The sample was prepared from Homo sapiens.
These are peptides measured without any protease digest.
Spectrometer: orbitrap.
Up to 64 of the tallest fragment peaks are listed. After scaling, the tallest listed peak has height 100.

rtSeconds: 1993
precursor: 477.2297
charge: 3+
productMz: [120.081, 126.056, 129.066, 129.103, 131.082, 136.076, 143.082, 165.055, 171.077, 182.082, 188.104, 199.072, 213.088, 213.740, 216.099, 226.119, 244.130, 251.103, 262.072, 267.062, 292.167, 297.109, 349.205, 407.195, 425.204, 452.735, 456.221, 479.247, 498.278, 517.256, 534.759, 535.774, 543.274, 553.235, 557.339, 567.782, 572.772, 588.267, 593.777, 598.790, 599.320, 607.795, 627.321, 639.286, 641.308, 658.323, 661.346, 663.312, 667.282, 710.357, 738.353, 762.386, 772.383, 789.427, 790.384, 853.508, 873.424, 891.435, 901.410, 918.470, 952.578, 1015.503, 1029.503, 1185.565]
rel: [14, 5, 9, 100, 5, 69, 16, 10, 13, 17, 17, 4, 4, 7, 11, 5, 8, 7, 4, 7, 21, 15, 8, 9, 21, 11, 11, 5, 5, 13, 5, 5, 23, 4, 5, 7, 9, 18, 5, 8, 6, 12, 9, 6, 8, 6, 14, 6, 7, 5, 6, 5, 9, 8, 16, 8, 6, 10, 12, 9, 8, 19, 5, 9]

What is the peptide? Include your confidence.
  NTEQRNVYKDY | confident

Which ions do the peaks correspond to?
182.082 -> y1; 297.109 -> y2; 425.204 -> y3; 588.267 -> y4; 479.247 -> y7²⁺; 543.274 -> y8²⁺; 607.795 -> y9²⁺; 658.323 -> y10²⁺; 216.099 -> b2; 407.195 -> y3-H2O; 534.759 -> y8-NH3²⁺; 598.790 -> y9-H2O²⁺; 199.072 -> b2-NH3; 188.104 -> a2; 498.278 -> internal QRNV; 136.076 -> Y immonium